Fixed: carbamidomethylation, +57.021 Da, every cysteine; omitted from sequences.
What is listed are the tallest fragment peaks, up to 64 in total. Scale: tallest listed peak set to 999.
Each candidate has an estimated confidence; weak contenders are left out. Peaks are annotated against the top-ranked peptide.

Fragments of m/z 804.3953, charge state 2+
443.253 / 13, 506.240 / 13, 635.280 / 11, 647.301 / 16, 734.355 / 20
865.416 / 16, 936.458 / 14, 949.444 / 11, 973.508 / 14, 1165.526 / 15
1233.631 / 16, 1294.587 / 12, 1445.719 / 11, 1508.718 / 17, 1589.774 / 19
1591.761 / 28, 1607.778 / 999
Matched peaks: y4 (506.240), y5 +E (635.280), y6 +V (734.355), y10 (1165.526), y11 +E (1294.587), y12 +K(hib) (1508.718), b3 +VK(hib)E (443.253), b5 +GM(ox) (647.301), b8 +NIV (973.508), parent (1607.778)
Proposed peptide: VK(hib)EGM(ox)NIVEAMER (uncertain, 40%)
Observed mass: 1606.776 Da

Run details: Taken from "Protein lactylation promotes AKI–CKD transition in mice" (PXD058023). The sample under study is from Mus musculus. Digestion enzyme: trypsin. These spectra were measured on timsTOF Pro. Where isotope peaks gave a fragment's charge, it was converted to its singly charged m/z.